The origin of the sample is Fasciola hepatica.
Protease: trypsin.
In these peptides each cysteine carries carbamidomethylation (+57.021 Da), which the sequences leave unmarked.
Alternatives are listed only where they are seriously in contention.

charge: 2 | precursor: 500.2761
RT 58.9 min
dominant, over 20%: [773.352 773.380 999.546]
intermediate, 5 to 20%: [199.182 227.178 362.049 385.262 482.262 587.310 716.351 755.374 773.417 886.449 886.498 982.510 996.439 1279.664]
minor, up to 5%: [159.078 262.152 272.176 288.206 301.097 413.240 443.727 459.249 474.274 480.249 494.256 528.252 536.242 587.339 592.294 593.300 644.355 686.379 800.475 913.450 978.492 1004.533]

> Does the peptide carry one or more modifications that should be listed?
The answer is no.

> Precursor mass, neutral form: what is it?
998.538 Da. Working: subtract the proton mass 1.00728 from the m/z, then multiply by 2.

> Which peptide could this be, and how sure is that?
LLGESDLPR
Match confidence: 0.99

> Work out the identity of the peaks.
199.182 -> a2, 227.178 -> b2, 272.176 -> y2, 385.262 -> y3, 413.240 -> b4, 443.727 -> y8 2+, 482.262 -> b5-H2O, 587.310 -> y5, 716.351 -> y6, 755.374 -> y7-H2O, 773.380 -> y7, 886.449 -> y8, 999.546 -> p

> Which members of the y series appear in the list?
y2, y3, y5, y6, y7 and y8.